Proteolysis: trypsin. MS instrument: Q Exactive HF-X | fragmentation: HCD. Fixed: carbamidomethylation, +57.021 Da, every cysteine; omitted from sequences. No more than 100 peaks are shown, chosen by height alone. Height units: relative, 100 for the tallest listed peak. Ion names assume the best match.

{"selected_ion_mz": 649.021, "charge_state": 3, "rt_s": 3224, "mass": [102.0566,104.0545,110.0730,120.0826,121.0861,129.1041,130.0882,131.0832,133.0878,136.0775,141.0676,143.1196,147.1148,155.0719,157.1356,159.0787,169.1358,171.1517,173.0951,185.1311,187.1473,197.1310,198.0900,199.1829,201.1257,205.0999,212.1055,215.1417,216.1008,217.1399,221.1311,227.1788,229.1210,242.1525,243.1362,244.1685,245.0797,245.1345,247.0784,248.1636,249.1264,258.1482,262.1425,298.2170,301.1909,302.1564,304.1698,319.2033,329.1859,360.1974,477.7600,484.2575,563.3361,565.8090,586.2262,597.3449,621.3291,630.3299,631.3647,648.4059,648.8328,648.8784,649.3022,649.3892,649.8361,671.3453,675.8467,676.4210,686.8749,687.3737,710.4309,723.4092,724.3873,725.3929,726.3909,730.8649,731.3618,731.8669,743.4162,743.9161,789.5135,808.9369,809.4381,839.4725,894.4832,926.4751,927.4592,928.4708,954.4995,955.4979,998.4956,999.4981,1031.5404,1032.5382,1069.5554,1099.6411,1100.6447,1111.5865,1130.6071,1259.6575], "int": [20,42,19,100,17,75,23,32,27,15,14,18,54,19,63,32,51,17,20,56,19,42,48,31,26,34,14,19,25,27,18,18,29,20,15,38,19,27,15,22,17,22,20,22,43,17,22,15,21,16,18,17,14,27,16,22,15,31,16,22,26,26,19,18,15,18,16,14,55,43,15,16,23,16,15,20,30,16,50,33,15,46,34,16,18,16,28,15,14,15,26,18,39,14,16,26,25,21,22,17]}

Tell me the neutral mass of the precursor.
With 1.00728 as the proton mass, (m/z − 1.00728) × 3 = 1944.041 Da.

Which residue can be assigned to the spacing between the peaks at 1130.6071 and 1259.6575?
The distance between the peaks is 129.0504, which fits the residue mass of glutamate (E), 129.0426.

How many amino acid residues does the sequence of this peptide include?
The peptide is 18 residues long.

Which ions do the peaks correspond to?
y1: 147.1148
y2: 248.1636
y3: 319.2033
y6: 723.4092
y9: 1031.5404
y10: 1130.6071
y10(2+): 565.8090
y11: 1259.6575
y11(2+): 630.3299
y12(2+): 686.8749
y13(2+): 743.4162
y14(2+): 808.9369
b2: 159.0787
b3: 216.1008
b4: 329.1859
y1-H2O: 129.1041
y1-NH3: 130.0882
y3-H2O: 301.1909
y11-H2O(2+): 621.3291
b2-H2O: 141.0676
b3-H2O: 198.0900
a2: 131.0832
internal SGL: 258.1482
internal GLM: 302.1564
imm E: 102.0566
imm M: 104.0545
imm H: 110.0730
imm Y: 136.0775
y12(2+) 13C: 687.3737
y13(2+) 13C: 743.9161
y14(2+) 13C: 809.4381
y9 13C: 1032.5382

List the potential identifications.
ASGLMLLEVGNHYQLATK - 99%

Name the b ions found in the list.
b2, b3 and b4.